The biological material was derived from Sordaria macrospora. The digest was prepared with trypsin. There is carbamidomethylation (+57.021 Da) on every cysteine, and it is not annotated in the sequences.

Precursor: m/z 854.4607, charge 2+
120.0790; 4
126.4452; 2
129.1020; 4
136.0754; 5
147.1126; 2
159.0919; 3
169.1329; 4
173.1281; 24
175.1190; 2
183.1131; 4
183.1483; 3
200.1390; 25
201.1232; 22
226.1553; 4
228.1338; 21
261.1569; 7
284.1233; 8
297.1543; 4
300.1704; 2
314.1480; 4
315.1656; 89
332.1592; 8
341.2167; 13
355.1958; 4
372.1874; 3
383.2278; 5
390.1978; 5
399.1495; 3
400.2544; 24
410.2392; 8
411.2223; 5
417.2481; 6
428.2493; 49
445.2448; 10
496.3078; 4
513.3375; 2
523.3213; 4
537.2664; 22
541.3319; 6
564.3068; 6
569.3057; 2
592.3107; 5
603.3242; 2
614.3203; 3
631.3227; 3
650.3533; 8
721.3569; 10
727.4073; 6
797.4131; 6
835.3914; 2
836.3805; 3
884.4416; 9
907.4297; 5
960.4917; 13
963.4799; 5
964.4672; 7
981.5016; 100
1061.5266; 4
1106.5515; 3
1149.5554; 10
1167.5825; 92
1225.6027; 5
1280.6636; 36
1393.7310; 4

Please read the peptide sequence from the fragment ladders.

The precursor is at m/z 854.4607, its charge is 2+, and its neutral mass is 1706.907 Da.

y fragments, read from the C-terminus, starting with one water and one proton (19.018):
y1 147.1126: +128.0948 = K
y2 261.1569: +114.0443 = N
y3 390.1978: +129.0409 = E
y4 537.2664: +147.0686 = F
y5 650.3533: +113.0869 = L/I
y6 797.4131: +147.0598 = F
y7 884.4416: +87.0285 = S
y8 981.5016: +97.0600 = P
y9 1167.5825: +186.0809 = W
y10 1280.6636: +113.0811 = L/I
Intact peptide (MH+) less the final y ion: 427.25 = a gap (residues unknown)

b ions, from the N-terminus, starting at a proton (1.007):
b2 201.1232: +200.1159 = a gap that may be L/I + S, or T + V (this step gives no order)
b3 315.1656: +114.0424 = N
b4 428.2493: +113.0837 = L/I
b5 541.3319: +113.0826 = L/I
b6 727.4073: +186.0754 = W

Combined: {200.1159}NLLWPSFLFENK. These steps give only the mass of each gap. Any L could be I.

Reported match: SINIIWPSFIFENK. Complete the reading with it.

200.1159 Da is SI, whose residues add up to 200.116.
The whole peptide comes to 1706.903 Da, against 1706.907 measured.

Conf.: 99%
Marked peaks:
y8 981.5016
y9 1167.5825
b3 315.1656
b4 428.2493
y10 1280.6636
int(IN-CO) 200.1390
a4 400.2544
a2 173.1281
b2 201.1232
y4 537.2664
int(IN) 228.1338
int(INI) 341.2167
int(PSFI) 445.2448
int(PSFIFE) 721.3569
y7 884.4416
b4-H2O 410.2392
y5 650.3533
int(PSF) 332.1592
y2 261.1569
y8-NH3 964.4672
b6 727.4073
b5 541.3319
y6 797.4131
y3 390.1978
int(PSFIF) 592.3107
b4-NH3 411.2223
int(PSF-H2O) 314.1480
b2-H2O 183.1131
y1-H2O 129.1020
b3-H2O 297.1543
b5-H2O 523.3213
Imm-F 120.0790
Imm-W 159.0919
y3-H2O 372.1874
y1 147.1126
int(IW) 300.1704
a5 513.3375